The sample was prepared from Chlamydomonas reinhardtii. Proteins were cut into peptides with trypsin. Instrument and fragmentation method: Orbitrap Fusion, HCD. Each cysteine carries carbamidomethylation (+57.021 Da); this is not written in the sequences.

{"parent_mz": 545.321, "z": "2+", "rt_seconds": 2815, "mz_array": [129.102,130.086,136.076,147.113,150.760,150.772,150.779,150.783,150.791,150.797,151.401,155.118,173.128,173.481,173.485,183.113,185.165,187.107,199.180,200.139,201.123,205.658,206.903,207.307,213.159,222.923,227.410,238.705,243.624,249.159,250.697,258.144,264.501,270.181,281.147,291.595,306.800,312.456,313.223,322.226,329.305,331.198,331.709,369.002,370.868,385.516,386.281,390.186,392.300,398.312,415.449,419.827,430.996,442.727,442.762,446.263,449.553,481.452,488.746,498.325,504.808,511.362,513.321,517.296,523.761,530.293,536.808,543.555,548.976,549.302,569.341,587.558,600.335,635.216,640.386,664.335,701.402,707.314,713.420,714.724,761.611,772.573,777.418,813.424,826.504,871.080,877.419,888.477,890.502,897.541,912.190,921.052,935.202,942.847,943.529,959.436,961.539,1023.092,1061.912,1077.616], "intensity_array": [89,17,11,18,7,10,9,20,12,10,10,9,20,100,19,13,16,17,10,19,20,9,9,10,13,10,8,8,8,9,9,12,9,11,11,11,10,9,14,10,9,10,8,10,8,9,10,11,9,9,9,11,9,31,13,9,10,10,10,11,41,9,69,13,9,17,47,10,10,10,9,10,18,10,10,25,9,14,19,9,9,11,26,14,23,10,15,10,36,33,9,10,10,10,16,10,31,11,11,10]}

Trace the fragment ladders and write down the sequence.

The precursor has m/z 545.321 and charge 2+, which gives a neutral mass of 1088.627 Da.

y ladder, read from the C-terminal end, beginning with water plus a proton (19.018):
y1 147.113: +128.095 = K
y 446.263: +299.150 = possibly L/I + W (order not shown)
y 517.296: +71.033 = A
y 664.335: +147.039 = M(+15.99)
y 777.418: +113.083 = L/I
y 890.502: +113.084 = L/I
y 961.539: +71.037 = A
Going from the last y ion to the whole peptide (MH+): 128.10 = K

With a proton (1.007) as the starting point, the b ladder from the N-terminus reads:
b2 200.139: +199.132 = possibly A + K (order not shown)
b3 313.223: +113.084 = L/I
b 701.402: +388.179 = a gap (residues unknown)
b 943.529: +242.127 = possibly E + L/I, or K + N (order not shown)
The gap from the last b ion to the whole peptide (MH+, less water) is 128.10, which corresponds to K

Between the cleavages of b 701.402 and y 446.263, by the precursor mass: 57.02 = G

These singly charged ions give only part of the sequence: KALLM[+15.9949]AG[242.127]K. L stands for leucine or isoleucine, which have the same mass.

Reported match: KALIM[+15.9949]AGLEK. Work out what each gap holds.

The gap of 242.127 is LE, calculated 242.127.
Total: 1088.626 Da calculated, 1088.627 Da from the precursor.

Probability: 99%
Peak annotations: y(1)-H2O = 129.10, y(1)-NH3 = 130.09, y(1) = 147.11, b(2)-NH3 = 183.11, b(2) = 200.14, y(2)-H2O = 258.14, b(3) = 313.22, y(4) = 446.26, precursor-CH4SO²⁺ = 513.32, y(5) = 517.30, precursor-NH3²⁺ = 536.81, y(6)-CH4SO = 600.34, y(6) = 664.34, b(7) = 701.40, y(7)-CH4SO = 713.42, y(7) = 777.42, y(8)-CH4SO = 826.50, y(8) = 890.50, y(9)-CH4SO = 897.54, b(9) = 943.53, y(9) = 961.54